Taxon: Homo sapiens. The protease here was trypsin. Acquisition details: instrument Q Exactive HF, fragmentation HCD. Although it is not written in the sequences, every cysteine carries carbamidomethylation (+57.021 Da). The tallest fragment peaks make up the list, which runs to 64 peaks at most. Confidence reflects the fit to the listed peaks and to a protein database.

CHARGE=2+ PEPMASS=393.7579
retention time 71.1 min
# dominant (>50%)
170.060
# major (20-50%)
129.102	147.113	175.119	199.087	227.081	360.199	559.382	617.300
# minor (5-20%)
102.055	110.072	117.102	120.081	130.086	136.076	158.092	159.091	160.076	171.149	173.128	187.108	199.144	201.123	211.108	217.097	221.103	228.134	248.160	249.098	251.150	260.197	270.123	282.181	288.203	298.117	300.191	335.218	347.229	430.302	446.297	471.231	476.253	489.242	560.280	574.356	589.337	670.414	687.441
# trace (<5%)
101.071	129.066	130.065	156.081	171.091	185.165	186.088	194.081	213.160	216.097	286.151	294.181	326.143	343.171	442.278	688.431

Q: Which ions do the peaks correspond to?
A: 101.071 imm(Q), 129.102 y1-H2O, 130.086 y1-NH3, 147.113 y1, 211.108 b2-NH3, 228.134 b2, 260.197 y2, 282.181 internal IVS-H2O, 300.191 internal IVS, 335.218 y6-H2O(2+), 347.229 y3, 446.297 y4, 559.382 y5, 670.414 y6-NH3, 687.441 y6

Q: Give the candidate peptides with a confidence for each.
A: VQIVSIK
Confidence: confident

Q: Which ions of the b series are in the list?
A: b2.